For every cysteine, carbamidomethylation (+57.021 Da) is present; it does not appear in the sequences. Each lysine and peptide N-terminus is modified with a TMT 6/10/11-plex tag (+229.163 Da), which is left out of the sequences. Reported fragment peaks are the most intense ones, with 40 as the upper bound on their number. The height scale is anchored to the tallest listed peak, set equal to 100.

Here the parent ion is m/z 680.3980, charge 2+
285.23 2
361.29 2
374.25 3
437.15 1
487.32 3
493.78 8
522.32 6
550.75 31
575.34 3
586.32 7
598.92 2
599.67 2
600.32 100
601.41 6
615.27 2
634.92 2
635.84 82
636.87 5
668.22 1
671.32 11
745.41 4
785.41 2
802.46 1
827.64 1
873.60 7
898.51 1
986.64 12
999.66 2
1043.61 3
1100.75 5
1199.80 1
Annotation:
y5+ 374.25
y6+ 487.32
y10+ 785.41
y12+ 999.66
b1+ 361.29
b3+ 575.34
b5+ 745.41
b6+ 802.46
b7+ 873.60
b8+ 986.64
b9+ 1043.61
b10+ 1100.75
b11+ 1199.80
precursor-H2O++ 671.32
Ranking:
* MTLGLGAIGGVAA (highly likely)
Mods: only the fixed ones; Chemical formula: C57[13C]4H107N14[15N]O17S; Monoisotopic mass: 1358.7795 Da; Precursor mass error: +1.5 ppm; Intensity explained: 18%; Cleavages seen: 9 of 12; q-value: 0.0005; Source protein: DOMON domain-containing protein (PAPYR_83, A0ABQ8UWN4); Organism: Paratrimastix pyriformis; Measured neutral mass: 1358.781 Da; Order not fixed by the main ion series: T2-L3, G4-L5

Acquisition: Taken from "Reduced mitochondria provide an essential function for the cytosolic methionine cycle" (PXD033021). The sample material stems from Paratrimastix pyriformis. Conditions of this sample: material: cells; tmt channels: differential centrifugation subcellular fractions (LOPIT). Peptides were generated by digestion with trypsin. Mass spectrometer Orbitrap Fusion, fragmentation CID. Expect fragment mass errors of up to 0.5 m/z.